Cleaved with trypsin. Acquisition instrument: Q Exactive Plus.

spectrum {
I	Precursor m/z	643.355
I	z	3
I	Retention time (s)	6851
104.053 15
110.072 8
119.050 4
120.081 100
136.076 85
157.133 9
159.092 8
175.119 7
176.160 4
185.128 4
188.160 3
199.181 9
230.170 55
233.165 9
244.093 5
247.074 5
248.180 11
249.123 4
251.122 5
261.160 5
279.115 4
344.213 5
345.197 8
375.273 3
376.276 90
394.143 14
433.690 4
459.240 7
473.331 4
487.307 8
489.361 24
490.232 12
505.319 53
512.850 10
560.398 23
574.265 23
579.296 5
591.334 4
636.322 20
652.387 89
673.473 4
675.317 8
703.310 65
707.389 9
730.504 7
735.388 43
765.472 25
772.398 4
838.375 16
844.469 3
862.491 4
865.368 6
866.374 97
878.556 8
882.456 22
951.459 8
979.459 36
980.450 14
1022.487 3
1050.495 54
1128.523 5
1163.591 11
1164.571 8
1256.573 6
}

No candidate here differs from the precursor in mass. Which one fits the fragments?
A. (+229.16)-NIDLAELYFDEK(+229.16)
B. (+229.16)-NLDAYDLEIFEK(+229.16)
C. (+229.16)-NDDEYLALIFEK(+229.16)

(+229.16)-NDDEYLALIFEK(+229.16) (C). Matched b and y ions: 3 for A, 6 for B and 12 for C.

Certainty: 99%
Explained peaks: 120.08 immonium F, 866.37 b5, 376.28 y1, 652.39 y3, 136.08 immonium Y, 703.31 b4, 230.17 whole tag, 1050.50 b7, 505.32 y2, 979.46 b6, 765.47 y4, 574.27 b3, 838.38 a5, 233.17 int. IF-CO, 157.13 int. LA-CO, 951.46 a6, 878.56 y5, 675.32 a4, 487.31 y2-H2O, 459.24 b2, 261.16 int. IF, 344.21 b1, 185.13 int. LA
Likely also present: (+229.16)-DYAGVFMDAGLALK(+229.16) (3+, m/z 643.69): 489.36 y2, 560.40 y3, 579.30 b3, 636.32 b4, 730.50 y5, 735.39 b5, 882.46 b6, 1128.52 b8